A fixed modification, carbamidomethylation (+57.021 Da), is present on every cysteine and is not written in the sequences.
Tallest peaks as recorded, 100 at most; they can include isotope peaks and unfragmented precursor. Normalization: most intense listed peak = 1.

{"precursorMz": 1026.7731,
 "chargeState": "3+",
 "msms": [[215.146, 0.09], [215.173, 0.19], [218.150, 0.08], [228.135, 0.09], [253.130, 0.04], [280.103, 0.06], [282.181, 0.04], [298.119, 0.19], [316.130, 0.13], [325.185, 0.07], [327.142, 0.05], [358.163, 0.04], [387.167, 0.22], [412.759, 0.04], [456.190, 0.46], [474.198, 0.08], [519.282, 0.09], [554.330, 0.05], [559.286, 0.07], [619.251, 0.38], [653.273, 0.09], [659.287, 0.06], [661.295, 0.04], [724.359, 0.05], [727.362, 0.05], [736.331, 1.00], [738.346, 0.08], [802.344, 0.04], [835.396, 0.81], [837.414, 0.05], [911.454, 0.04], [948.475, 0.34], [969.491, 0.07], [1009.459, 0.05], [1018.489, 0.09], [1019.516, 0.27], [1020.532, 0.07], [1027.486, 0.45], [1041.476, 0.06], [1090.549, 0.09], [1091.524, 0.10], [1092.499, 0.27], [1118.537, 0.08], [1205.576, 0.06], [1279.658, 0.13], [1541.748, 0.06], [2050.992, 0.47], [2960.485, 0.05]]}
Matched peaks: 218.150: y2; 519.282: y5; 835.396: y8; 948.475: y9; 1019.516: y10; 1090.549: y11; 1205.576: y12; 316.130: b2; 387.167: b3; 474.198: b4; 736.331: b6; 1092.499: b9; 661.295: y6-H2O; 738.346: y14-H2O 2+; 298.119: b2-H2O; 456.190: b4-H2O; 619.251: b5-H2O; 228.135: int. NL
Likeliest peptide: (ac)-SWASYVENLM(ox)SDGSCQDAAIVGCTAEAK (0.90)
Share of listed intensity explained: 62% | Bond coverage: 12 of 27 | Organism: Danio rerio | Residues the ladder does not order: S1-W2, Y5-V6, E7-L9, M10-Q16, V21-C23, T24-E26, A27-K28

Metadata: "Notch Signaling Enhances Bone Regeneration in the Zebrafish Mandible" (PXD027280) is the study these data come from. The material is from Danio rerio. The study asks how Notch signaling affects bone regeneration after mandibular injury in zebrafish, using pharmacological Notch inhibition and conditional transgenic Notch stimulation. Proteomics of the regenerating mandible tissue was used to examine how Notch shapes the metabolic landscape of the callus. The protease here was trypsin. The data come from Q Exactive HF. Processing: isotope clusters collapsed and converted to charge 1; other peaks left as measured.